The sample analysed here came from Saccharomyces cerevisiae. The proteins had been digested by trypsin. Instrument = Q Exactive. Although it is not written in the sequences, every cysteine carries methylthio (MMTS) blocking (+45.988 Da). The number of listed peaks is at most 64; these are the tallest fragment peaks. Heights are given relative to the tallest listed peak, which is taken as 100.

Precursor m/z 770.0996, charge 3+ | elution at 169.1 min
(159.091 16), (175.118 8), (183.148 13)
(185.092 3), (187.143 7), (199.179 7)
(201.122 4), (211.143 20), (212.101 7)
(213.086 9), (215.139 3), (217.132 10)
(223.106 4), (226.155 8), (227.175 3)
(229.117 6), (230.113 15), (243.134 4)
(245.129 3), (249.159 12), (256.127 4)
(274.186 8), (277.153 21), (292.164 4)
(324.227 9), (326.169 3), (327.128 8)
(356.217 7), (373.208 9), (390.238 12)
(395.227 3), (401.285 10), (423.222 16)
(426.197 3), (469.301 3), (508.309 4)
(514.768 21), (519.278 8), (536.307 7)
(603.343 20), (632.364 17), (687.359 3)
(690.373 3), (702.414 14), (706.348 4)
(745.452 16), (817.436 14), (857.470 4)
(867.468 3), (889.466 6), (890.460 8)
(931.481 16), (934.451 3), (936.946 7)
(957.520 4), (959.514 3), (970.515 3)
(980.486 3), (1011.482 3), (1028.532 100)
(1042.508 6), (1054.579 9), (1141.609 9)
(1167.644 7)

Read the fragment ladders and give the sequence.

Precursor record: m/z 770.0996 | charge 3+ | neutral mass 2307.277 Da.

Starting from water plus a proton (19.018), the y series reads from the C-terminus:
y1 175.118: +156.100 = R
y3 401.285: +226.167 = perhaps L/I + L/I
y5 603.343: +202.058 = tentatively A + M, or D + S, order unknown
y6 702.414: +99.071 = V
y7 817.436: +115.022 = D
y8 931.481: +114.045 = N
y9 1028.532: +97.051 = P
y10 1141.609: +113.077 = L/I
Gap between the last y ion and the whole peptide (MH+): 1166.68 = a gap of unknown composition

b series, N-terminal residue first, counted from a proton (1.007):
b2 277.153: +276.146 = tentatively L/I + Y, order unknown
b3 390.238: +113.085 = L/I
b5 632.364: +242.126 = tentatively E + L/I, or K + N, order unknown
b6 745.452: +113.088 = L/I
b8 957.520: +212.068 = tentatively D + P, order unknown
b9 1054.579: +97.059 = P
b10 1167.644: +113.065 = L/I

Combined: {276.146}L{242.126}L{212.068}PLLPNDV{202.058}{226.167}R. These steps give only the mass of each gap. I and L are not distinguished.

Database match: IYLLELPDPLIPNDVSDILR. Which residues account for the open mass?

276.146: IY, 276.147 by calculation
242.126: LE, 242.127 by calculation
212.068: PD, 212.080 by calculation
202.058: SD, 202.059 by calculation
226.167: IL, 226.168 by calculation
Whole peptide: calculated 2307.273 Da, measured 2307.277.

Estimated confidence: secure
Peaks accounted for: y1 at 175.12; int LP-CO at 183.15; int PD-CO at 185.09; int LL-CO at 199.18; int DI-CO at 201.12; int LP at 211.14; int PN at 212.10; int PD at 213.09; int LE-CO at 215.14; int LL at 227.18; int DI at 229.12; int LE at 243.13; a2 at 249.16; b2 at 277.15; int PLI at 324.23; int LPD at 326.17; int PND at 327.13; int LLE at 356.22; b3 at 390.24; y3 at 401.29; int LPDP at 423.22; int PNDV at 426.20; int LLEL at 469.30; y9++ at 514.77; int YLLE at 519.28; int PDPLI at 536.31; y5 at 603.34; b5 at 632.36; y6 at 702.41; b6 at 745.45; y7 at 817.44; y8 at 931.48; b8 at 957.52; y9 at 1028.53; b9 at 1054.58; y10 at 1141.61; b10 at 1167.64